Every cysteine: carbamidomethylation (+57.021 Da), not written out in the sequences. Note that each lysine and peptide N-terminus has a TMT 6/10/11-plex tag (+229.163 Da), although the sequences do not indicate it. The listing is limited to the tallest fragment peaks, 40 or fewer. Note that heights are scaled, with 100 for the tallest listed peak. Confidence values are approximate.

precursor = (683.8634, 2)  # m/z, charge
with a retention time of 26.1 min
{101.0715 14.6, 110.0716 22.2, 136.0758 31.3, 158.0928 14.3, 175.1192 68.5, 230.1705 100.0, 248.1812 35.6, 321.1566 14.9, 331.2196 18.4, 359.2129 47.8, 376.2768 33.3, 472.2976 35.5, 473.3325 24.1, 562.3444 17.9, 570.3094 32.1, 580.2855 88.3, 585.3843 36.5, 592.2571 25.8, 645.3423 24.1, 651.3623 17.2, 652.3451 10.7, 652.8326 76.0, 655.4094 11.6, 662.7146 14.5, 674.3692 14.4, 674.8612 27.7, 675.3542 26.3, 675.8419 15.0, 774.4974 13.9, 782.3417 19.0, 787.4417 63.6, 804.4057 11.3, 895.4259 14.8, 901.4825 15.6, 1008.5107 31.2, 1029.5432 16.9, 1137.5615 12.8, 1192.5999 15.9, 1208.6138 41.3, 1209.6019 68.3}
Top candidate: ELISDNQYR, firm, 99%
PTMs: only the fixed ones; Chemical formula: C56[13C]4H96N15[15N]O20; Theoretical neutral mass: 1365.7091 Da; Bonds covered: 7 of 8; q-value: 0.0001; Protein match: DNA replication licensing factor MCM3 (Mcm3, D3ZFP4); Position in protein: 38-46; Organism: Rattus norvegicus; Order not fixed by the main ion series: S4-D5
Identified fragments: tag ion = 230.1705, y4 = 580.2855, y1 = 175.1192, b5 = 787.4417, b1 = 359.2129, b3 = 585.3843, b2 = 472.2976, imm Y = 136.0758, y8 = 1008.5107, precursor-H2O 2+ = 674.8612, precursor-NH3 2+ = 675.3542, y6 = 782.3417, a1 = 331.2196, b7 = 1029.5432, b8 = 1192.5999, b6 = 901.4825, y2-NH3 = 321.1566, y7 = 895.4259, imm Q = 101.0715, y1-NH3 = 158.0928

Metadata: Species of origin: Rattus norvegicus. Sample conditions: material: adenohypophysis; multiplexed conditions: negative control and GnRH (gonadorelin) treated. Digestion was done with trypsin. Mass spectrometer: Q Exactive HF. Fragmentation method: HCD.